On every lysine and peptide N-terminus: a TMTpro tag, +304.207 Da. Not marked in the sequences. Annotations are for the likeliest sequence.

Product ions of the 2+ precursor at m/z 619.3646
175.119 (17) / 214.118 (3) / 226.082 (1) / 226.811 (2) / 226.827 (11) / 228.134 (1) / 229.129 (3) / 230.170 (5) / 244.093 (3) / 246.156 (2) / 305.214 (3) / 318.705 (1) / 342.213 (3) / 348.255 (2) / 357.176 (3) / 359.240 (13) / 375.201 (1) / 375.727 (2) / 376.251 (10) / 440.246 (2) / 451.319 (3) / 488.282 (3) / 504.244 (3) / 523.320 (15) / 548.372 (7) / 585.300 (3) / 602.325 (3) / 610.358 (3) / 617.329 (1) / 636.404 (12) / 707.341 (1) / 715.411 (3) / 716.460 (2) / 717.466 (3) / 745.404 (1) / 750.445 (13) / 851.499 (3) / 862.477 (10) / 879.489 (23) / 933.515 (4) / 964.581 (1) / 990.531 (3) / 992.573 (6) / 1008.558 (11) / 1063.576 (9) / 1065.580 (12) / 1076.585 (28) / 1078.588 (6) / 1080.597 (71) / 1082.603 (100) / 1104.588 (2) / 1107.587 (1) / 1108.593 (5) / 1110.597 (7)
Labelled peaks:
- y(1), 175.119
- y(2), 246.156
- y(3), 359.240
- y(4), 488.282
- y(5), 602.325
- y(6), 715.411
- y(7), 862.477
- b(1), 376.251
- b(2), 523.320
- b(3), 636.404
- b(4), 750.445
- b(5), 879.489
- b(6), 992.573
- y(2)-NH3, 229.129
- y(3)-NH3, 342.213
- y(5)-NH3, 585.300
- a(1), 348.255
- a(5), 851.499
- a(6), 964.581
- prec-H2O++, 610.358
- LNE internal, 357.176
- FLN internal, 375.201
- FLNE internal, 504.244
- tag ion, 305.214
Peptide candidates:
- AFLNELAR (near certain, 99%)
Molecular formula: C50[13C]7H93N13[15N]2O15 | Mass error: -0.4 ppm | Intensity explained: 34% | Bonds covered: 7 of 7 | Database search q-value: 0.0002 | Observed mass: 1236.715 Da | Stretches of unproven order: none

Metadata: The peptides come from proteins digested with trypsin. Recorded on Orbitrap Fusion Lumos.